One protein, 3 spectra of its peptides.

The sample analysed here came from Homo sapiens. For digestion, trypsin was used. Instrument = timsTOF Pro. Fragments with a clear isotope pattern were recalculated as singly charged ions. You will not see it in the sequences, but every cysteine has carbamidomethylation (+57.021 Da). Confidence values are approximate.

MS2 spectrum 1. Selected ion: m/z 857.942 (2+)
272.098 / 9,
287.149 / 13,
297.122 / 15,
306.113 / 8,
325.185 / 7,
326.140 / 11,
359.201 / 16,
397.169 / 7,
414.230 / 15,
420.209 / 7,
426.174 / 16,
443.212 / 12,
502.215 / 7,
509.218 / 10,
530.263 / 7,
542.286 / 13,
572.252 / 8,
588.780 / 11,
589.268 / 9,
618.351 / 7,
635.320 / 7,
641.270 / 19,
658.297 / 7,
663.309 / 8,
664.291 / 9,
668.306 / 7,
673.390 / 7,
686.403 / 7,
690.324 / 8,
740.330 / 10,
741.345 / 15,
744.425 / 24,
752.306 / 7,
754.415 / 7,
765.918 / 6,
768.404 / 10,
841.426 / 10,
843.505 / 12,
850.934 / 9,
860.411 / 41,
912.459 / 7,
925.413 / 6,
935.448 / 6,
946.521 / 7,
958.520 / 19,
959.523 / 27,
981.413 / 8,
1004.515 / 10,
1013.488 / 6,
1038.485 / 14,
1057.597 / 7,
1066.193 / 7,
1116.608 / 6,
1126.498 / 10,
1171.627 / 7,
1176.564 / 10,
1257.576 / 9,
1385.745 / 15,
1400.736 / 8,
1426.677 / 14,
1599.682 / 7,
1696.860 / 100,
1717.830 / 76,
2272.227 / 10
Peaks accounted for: 287.149 a2, 426.174 b3-NH3, 443.212 b3, 641.270 b5-NH3, 658.297 b5, 673.390 y6, 740.330 b6-NH3, 744.425 y7, 843.505 y8, 958.520 y9, 1057.597 y10, 1171.627 y11, 1400.736 y13
Candidate: QWQTNVDVANDLALK - 0.99

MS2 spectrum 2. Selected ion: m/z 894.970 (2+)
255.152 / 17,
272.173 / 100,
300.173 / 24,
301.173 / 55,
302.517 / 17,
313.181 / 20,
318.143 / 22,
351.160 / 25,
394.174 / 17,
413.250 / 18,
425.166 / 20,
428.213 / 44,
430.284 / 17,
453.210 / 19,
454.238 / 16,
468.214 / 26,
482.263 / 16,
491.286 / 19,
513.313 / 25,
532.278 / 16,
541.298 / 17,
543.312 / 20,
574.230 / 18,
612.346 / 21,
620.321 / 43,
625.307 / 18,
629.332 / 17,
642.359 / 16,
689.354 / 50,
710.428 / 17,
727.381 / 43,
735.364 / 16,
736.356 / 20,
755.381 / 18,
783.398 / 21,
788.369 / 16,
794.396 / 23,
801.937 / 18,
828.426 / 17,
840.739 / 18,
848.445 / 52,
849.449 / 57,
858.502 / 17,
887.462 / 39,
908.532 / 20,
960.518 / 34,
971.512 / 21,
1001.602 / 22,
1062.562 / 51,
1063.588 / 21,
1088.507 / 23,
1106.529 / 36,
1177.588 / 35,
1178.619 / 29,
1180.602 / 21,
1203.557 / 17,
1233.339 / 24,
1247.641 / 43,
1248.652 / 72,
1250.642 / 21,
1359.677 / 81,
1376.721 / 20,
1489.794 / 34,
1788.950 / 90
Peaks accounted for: 272.173 a2, 300.173 b2, 413.250 b3, 428.213 int IQAD, 491.286 y4, 612.346 b5, 620.321 y5, 727.381 b6, 735.364 y6, 801.937 y14++, 828.426 b7, 848.445 y7, 849.449 y7 M+1, 1062.562 y9, 1177.588 y10, 1248.652 y11, 1359.677 y12-NH3, 1376.721 y12, 1489.794 y13, 1788.950 p
Candidate: WIIQADTLLDESEKK - 0.99

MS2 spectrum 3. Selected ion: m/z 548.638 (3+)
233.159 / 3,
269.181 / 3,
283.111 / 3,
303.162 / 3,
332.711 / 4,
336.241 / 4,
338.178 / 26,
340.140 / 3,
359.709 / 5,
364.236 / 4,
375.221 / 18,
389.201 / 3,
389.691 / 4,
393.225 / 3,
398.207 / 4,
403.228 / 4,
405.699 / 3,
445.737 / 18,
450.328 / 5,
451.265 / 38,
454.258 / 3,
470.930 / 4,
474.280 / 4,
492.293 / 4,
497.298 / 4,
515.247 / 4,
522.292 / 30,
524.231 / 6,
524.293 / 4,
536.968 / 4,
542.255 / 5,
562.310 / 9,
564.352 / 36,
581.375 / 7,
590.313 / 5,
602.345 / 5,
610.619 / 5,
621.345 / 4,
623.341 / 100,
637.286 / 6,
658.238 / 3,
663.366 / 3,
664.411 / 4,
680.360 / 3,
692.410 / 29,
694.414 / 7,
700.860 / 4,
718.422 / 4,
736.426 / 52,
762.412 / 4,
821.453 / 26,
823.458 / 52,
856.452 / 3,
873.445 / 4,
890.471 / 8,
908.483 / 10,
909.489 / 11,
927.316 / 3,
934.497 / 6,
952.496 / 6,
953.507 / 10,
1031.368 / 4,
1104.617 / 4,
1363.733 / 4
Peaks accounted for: 338.178 b3, 359.709 y6-H2O++, 364.236 int LHL, 375.221 y3, 403.228 y7-H2O++, 445.737 b8-H2O++, 451.265 b4, 492.293 int HLIQ, 522.292 y4, 564.352 b5, 623.341 y5, 664.411 a6, 692.410 b6, 718.422 y6-H2O, 736.426 y6, 821.453 b7, 823.458 y7, 890.471 b8-H2O, 908.483 b8, 934.497 y8-H2O, 952.496 y8, 1104.617 b10-H2O
Candidate: SLHLIQESLTFIDK - 0.99

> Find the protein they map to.
Dystrophin (DMD, P11532).